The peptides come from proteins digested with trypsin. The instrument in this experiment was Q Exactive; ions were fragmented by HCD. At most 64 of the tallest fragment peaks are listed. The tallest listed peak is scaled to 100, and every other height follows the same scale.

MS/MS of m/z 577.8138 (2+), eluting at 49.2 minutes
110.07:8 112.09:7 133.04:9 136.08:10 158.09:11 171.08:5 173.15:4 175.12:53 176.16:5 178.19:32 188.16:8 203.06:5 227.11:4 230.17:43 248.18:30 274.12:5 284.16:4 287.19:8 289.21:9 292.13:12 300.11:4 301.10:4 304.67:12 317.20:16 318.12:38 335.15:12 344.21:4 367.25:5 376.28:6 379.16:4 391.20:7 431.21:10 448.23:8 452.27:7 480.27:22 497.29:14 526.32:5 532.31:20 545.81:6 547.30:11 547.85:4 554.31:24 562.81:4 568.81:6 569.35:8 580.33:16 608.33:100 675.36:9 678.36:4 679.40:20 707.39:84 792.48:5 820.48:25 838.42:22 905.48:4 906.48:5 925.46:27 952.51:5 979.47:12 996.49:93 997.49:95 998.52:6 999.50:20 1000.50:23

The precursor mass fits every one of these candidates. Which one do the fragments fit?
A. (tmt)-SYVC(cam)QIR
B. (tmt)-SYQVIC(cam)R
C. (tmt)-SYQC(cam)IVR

Selected: B, (tmt)-SYQVIC(cam)R.

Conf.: 0.99
Fragment assignments: 175.12 y1 +R; 335.15 y2 +C(cam); 448.23 y3 +I; 547.30 y4 +V; 675.36 y5 +Q; 838.42 y6 +Y; 317.20 b1 +(tmt)-S; 480.27 b2 +Y; 608.33 b3 +Q; 707.39 b4 +V; 820.48 b5 +I; 158.09 y1-NH3; 318.12 y2-NH3; 431.21 y3-NH3; 289.21 a1; 452.27 a2; 580.33 a3; 679.40 a4; 792.48 a5; 568.81 p-H2O^2; 274.12 internal-IC(cam); 292.13 internal-YQ; 391.20 internal-YQV; 112.09 R-NH3 immonium; 133.04 C(cam) immonium; 136.08 Y immonium; 230.17 whole tag